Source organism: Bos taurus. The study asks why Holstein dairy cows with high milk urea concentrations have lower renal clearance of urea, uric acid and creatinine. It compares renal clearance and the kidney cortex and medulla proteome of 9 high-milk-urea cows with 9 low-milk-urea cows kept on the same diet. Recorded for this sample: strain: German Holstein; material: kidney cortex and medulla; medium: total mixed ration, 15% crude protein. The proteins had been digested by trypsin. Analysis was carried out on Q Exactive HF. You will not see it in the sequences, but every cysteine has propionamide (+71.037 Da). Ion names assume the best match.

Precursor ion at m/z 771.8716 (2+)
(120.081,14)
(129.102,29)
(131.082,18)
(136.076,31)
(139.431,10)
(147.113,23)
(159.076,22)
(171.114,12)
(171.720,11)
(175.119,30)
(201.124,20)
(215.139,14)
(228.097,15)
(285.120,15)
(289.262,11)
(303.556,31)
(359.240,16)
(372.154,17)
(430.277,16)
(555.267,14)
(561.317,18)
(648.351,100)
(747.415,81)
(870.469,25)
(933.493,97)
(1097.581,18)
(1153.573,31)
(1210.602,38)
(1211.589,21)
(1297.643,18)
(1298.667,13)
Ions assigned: 131.08 a2, 136.08 imm. Y, 159.08 b2, 175.12 y1, 228.10 b3-H2O, 359.24 y3, 372.15 b5-H2O, 430.28 y4, 561.32 y5, 648.35 y6, 747.42 y7, 933.49 y8, 1153.57 y10, 1210.60 y11, 1297.64 y12
Interpretation: ASSSGGYWVSMAAIR (99%)
Calculated monoisotopic mass: 1541.7297 Da; Error: -0.7 ppm; Protein: Adipocyte plasma membrane-associated protein (APMAP, Q3T0E5); Protein positions: 309-323; Stretches of unproven order: A1-S2, G6-Y7, A13-I14